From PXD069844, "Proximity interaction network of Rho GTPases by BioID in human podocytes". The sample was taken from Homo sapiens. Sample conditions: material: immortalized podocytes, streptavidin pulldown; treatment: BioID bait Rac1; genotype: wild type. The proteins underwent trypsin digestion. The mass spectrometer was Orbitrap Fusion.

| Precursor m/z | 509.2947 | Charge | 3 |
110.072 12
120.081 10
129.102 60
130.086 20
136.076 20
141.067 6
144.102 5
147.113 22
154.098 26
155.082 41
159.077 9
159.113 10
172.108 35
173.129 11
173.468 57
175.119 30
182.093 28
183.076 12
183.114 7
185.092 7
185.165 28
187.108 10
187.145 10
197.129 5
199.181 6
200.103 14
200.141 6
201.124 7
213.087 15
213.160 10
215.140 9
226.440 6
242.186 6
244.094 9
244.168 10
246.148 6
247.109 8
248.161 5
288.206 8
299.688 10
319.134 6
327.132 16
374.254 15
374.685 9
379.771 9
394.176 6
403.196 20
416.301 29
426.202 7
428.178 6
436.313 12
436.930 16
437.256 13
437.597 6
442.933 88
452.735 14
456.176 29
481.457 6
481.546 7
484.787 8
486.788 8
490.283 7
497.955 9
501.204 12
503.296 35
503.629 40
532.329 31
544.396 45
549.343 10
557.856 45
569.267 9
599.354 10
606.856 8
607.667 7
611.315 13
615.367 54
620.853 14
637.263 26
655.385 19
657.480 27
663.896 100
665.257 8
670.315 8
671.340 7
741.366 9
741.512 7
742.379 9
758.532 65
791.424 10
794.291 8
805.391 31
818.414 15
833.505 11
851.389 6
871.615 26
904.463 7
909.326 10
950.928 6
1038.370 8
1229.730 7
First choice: QAPDNEITIKKLR
Probability correct: 99%
Molecular formula: C66H116N20O21 | Calculated monoisotopic mass: 1524.8624 Da | Precursor mass error: -0.1 ppm | Share of listed intensity explained: 52% | Bonds covered: 10 of 12 | Species: Homo sapiens | Observed mass: 1524.862 Da
Marked peaks: 663.896: y11++, 442.933: y11+++, 758.532: y6, 615.367: y10++, 557.856: y9++, 544.396: y4, 503.629: p-NH3+++, 172.108: a2, 503.296: p-H2O+++, 175.119: y1, 416.301: y3, 456.176: internal-PDNE, 182.093: b2-H2O, 657.480: y5, 637.263: b6-H2O, 871.615: y7, 655.385: y11-NH3++, 327.132: internal-PDN, 213.087: internal-PD, 200.103: b2, 183.076: b2-NH3, 436.313: y7++, 549.343: y9-NH3++, 187.145: internal-IT-CO, 215.140: internal-IT, 379.771: y6++, 244.094: internal-NE, 606.856: y10-NH3++, 288.206: y2, 1229.730: y10, 185.092: internal-PD-CO, 741.512: y6-NH3, 851.389: b8-H2O, 394.176: b4-H2O, 242.186: internal-IK, 200.141: y3-NH3++, 197.129: internal-IT-H2O